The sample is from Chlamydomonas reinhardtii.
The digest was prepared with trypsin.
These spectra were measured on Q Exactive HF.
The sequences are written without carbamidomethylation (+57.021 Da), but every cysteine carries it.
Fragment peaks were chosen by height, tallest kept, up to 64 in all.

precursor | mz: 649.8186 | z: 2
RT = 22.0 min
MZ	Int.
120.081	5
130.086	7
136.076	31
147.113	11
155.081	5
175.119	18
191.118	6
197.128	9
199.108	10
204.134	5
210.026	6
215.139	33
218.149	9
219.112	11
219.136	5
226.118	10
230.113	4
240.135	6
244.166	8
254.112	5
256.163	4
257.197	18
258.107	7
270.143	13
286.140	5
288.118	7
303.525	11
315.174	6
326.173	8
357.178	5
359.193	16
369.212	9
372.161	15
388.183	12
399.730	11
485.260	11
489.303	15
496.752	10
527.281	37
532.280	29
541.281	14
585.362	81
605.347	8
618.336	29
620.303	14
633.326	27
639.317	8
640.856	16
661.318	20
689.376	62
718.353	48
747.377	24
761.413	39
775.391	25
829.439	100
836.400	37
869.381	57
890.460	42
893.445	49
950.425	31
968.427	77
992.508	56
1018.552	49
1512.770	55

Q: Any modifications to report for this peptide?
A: Yes. Present: oxidation on M5.

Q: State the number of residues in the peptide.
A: Residue count: 12.

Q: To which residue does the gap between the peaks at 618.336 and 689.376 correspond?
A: The difference is 71.040, which corresponds to alanine (A), residue mass 71.037.

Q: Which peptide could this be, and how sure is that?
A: ELYGM[+15.9949]AESALAK, 0.99

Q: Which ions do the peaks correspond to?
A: {"130.086": "y1-NH3", "136.076": "imm. Y", "147.113": "y1", "215.139": "a2", "218.149": "y2", "388.183": "b3-H2O", "489.303": "y5", "618.336": "y6", "689.376": "y7", "829.439": "y9-CH4SO", "893.445": "y9", "992.508": "y10-CH4SO"}

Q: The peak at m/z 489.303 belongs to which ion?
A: m/z 489.303 = y5; the last 5 residues (SALAK), charge 1+.

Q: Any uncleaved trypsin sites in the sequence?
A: No, none.

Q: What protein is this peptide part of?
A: Uncharacterized protein (CHLRE_12g549350v5, A0A2K3D6A0), residues 274 to 285.